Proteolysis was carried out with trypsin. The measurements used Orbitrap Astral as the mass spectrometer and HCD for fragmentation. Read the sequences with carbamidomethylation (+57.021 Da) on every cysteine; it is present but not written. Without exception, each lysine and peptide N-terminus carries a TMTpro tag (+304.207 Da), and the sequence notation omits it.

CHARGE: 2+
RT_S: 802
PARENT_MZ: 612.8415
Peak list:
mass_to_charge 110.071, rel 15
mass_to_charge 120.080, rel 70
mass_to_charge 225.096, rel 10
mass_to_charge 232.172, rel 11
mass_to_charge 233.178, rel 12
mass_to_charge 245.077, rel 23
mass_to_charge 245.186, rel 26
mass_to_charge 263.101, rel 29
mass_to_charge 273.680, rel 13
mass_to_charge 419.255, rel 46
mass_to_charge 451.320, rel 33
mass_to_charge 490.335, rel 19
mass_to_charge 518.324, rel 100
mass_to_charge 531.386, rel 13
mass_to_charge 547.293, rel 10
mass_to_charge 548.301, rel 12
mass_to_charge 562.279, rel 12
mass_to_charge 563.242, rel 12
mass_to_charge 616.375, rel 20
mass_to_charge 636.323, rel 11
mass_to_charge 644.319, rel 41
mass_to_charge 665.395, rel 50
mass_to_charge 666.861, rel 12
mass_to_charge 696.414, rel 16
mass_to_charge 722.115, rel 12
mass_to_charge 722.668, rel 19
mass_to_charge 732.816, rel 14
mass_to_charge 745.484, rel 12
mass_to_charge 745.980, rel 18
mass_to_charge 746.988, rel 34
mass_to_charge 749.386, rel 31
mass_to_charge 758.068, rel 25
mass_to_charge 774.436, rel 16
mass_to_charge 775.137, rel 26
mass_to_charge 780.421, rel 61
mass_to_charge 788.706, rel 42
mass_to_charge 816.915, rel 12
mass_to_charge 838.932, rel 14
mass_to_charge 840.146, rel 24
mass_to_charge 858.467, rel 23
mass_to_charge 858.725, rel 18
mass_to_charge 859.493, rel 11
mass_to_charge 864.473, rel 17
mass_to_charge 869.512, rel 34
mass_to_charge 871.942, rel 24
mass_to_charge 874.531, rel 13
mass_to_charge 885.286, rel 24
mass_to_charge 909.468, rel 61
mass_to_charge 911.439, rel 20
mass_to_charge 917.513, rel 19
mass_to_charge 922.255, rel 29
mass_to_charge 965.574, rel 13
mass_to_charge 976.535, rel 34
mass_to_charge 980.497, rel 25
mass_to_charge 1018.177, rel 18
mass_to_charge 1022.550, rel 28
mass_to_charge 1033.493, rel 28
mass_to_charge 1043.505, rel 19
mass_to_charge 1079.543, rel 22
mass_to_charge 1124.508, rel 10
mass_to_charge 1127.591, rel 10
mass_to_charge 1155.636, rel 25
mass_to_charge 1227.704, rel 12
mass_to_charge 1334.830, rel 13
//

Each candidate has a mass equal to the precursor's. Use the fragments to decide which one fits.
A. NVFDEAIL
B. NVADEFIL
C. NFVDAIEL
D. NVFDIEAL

Option A. Matched ions (b and y): 7 for A, 5 for B, 3 for C and 5 for D.

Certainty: 0.98
Fragment assignments:
  518.32 b2
  120.08 imm(F)
  780.42 b4
  909.47 b5
  665.40 b3
  419.26 b1
  245.19 y2
  980.50 b6
  490.34 a2